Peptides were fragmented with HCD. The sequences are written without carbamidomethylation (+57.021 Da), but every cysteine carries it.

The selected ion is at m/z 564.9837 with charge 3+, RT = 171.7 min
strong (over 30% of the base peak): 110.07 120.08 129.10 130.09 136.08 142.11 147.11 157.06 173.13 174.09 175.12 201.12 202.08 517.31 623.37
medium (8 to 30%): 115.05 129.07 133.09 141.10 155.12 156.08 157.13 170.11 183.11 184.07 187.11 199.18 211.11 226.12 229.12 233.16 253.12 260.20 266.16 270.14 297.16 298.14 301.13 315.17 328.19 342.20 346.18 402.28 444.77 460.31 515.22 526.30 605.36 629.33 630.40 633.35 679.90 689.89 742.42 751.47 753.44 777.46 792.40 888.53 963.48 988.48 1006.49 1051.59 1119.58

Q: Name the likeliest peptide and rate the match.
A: NSIIDVYHKYSLIK
Assignment confidence: almost certain

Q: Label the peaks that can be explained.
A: 129.10 [y1-H2O+], 110.07 [Imm-H], 147.11 [y1+], 130.09 [y1-NH3+], 174.09 [a2+], 136.08 [Imm-Y], 623.37 [y5+], 202.08 [b2+], 888.53 [y7+], 751.47 [y6+], 184.07 [b2-H2O+], 297.16 [b3-H2O+], 260.20 [y2+], 689.89 [y11++], 633.35 [y10++], 444.77 [y7++], 315.17 [b3+], 342.20 [internal IID], 460.31 [y4+], 328.19 [internal IDV], 526.30 [y8++], 605.36 [y5-H2O+], 1051.59 [y8+], 515.22 [internal DVYH], 298.14 [b3-NH3+]

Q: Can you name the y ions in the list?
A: y1, y2, y4, y5, y6, y7, y8, y10 and y11.

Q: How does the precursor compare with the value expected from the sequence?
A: The calculated m/z comes out at 564.9822, for an error of +2.7 ppm.

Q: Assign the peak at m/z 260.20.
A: The peak at m/z 260.20 is y2+: the last 2 residues (IK), charge 1+.

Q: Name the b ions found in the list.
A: b2 and b3.